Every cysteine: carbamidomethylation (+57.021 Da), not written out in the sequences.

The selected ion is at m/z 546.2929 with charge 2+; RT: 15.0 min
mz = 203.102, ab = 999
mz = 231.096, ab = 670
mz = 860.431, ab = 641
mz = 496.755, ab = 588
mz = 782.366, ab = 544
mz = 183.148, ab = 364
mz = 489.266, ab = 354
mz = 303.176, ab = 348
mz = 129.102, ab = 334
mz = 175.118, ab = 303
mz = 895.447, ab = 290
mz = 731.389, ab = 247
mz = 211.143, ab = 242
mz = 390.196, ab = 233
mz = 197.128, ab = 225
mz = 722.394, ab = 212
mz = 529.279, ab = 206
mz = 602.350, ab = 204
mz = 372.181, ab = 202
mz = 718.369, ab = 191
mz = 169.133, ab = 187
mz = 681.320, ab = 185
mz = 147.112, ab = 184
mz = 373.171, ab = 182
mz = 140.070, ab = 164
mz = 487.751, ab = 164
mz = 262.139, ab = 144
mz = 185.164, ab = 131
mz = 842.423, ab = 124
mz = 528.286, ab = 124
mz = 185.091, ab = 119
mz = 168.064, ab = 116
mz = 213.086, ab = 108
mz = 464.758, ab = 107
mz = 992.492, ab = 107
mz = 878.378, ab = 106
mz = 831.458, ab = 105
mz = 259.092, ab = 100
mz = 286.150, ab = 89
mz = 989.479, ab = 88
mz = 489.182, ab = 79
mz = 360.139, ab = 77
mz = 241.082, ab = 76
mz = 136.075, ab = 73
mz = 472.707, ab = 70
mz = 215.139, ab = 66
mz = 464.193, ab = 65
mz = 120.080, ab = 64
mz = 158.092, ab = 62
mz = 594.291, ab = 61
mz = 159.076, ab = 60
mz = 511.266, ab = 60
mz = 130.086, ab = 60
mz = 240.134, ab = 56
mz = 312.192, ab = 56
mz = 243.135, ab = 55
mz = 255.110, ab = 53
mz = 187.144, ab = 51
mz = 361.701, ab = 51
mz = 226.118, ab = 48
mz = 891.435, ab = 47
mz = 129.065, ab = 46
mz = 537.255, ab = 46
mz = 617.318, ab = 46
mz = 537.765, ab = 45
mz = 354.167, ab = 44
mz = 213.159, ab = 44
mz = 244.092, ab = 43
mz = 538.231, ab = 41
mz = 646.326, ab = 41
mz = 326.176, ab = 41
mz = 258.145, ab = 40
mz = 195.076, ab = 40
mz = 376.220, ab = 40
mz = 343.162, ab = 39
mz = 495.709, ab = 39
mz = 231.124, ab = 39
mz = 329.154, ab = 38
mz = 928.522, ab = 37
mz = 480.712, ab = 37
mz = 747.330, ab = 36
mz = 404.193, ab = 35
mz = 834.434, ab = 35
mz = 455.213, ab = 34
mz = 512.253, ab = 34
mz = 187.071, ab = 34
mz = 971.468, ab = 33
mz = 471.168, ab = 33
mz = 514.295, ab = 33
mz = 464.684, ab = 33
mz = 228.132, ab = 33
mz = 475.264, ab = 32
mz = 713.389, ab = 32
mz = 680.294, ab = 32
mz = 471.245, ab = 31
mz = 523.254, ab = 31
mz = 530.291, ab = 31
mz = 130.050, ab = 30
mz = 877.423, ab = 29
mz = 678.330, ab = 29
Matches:
#1 VPLTSAM[Oxidation]TQK [0.99]
Chemical formula: C46H82N12O16S | Calculated mass: 1090.5692 Da | Precursor error: +1.8 ppm | Bonds covered: 8 of 9 | Protein: Calcium-transporting ATPase (sca-1, G5EEK8) | Residues: 536-545 | Measured neutral mass: 1090.571 Da | Stretches of unproven order: T8-Q9
Peak labels:
y1-18: 129.10
y1-17: 130.09
y1: 147.11
a2: 169.13
b2: 197.13
y2-17: 258.15
internal PLT: 312.19
y3: 376.22
y9-64(2+): 464.76
y9-18(2+): 487.75
y9(2+): 496.76
y4: 523.25
y5-64: 530.29
y5: 594.29
y6-64: 617.32
y6: 681.32
y7-64: 718.37
y7: 782.37
y8-64: 831.46
y8: 895.45
y9: 992.49

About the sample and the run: The sample was prepared from Caenorhabditis elegans. Conditions of this sample: material: embryos; treatment: heat stress (26 °C); extract: GFP-Trap immunoprecipitation. Digestion enzyme: trypsin. Mass spectrometer: Orbitrap Exploris 480. Fragmentation method: HCD.